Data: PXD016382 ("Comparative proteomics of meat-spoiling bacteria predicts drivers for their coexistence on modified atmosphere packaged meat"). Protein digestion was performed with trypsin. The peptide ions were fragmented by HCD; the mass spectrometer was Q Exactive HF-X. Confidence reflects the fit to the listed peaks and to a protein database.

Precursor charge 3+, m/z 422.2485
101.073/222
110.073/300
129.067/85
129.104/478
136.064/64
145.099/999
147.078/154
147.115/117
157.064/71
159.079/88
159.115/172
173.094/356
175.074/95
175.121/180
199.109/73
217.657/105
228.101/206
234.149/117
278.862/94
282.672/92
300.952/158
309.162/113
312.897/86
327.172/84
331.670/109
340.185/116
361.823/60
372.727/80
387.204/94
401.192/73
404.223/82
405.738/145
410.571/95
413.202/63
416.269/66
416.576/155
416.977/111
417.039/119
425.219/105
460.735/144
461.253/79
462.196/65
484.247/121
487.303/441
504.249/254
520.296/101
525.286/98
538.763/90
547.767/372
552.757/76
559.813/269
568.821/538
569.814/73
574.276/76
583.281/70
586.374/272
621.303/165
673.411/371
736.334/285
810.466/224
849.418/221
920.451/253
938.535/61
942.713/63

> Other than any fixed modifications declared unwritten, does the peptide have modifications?
Modifications to report: none.

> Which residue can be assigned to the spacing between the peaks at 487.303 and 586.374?
Observed 99.071, residue mass 99.068, matched to valine (V).

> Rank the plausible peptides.
KPTQHSVAQLR (confidence 0.99)

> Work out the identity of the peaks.
y1 at 175.121, y3 at 416.269, y4 at 487.303, y5 at 586.374, y6 at 673.411, y7 at 810.466, y7++ at 405.738, y8 at 938.535, y9++ at 520.296, y10++ at 568.821, b6++ at 340.185, y8-NH3++ at 461.253, y10-H2O++ at 559.813, b6-NH3++ at 331.670, precursor-NH3+++ at 416.576, int(PTQ-H2O) at 309.162, int(PTQ) at 327.172, immonium Q at 101.073, immonium H at 110.073

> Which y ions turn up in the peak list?
y1, y3, y4, y5, y6, y7, y8, y9 and y10.